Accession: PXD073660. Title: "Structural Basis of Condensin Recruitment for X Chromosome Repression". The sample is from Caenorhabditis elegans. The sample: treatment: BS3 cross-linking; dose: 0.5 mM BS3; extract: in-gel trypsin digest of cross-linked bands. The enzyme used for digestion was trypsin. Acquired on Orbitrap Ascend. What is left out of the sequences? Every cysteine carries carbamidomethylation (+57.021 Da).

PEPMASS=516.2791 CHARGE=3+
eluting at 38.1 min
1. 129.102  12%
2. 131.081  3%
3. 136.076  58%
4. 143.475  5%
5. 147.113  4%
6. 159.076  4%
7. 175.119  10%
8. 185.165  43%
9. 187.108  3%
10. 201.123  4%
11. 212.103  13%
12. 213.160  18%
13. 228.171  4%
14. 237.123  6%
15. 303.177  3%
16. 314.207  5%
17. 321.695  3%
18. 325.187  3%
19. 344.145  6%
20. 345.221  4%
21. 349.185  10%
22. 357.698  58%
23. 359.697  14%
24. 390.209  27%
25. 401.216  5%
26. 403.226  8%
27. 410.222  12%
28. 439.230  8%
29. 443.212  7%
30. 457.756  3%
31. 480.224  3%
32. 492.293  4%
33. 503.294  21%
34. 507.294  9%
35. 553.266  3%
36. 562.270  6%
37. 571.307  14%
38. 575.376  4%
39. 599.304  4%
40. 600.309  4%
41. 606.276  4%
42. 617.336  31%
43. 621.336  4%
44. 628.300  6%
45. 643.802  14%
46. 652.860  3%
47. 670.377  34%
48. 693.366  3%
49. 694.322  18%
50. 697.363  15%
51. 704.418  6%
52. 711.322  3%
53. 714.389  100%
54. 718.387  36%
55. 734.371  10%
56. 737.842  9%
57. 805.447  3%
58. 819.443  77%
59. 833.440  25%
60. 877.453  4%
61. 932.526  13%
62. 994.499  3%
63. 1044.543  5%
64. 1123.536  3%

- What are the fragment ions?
  175.12 y1 +R
303.18 y2 +Q
390.21 y3 +S
503.29 y4 +I
617.34 y5 +N
714.39 y6 +P
357.70 y6²⁺
877.45 y7 +Y
439.23 y7²⁺
228.17 b2 +VK
571.31 b5 +N[Deamidated]LD
670.38 b6 +V
833.44 b7 +Y
1044.54 b9 +PN
600.31 y5-NH3
697.36 y6-NH3
349.19 y6-NH3²⁺
325.19 b3-H2O
805.45 a7
201.12 int. IS
212.10 int. PN
344.15 int. N[Deamidated]LD
443.21 int. N[Deamidated]LDV
136.08 imm(Y)

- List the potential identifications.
  VKN[Deamidated]LDVYPNISQR - fairly confident

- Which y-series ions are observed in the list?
  y1, y2, y3, y4, y5, y6 and y7.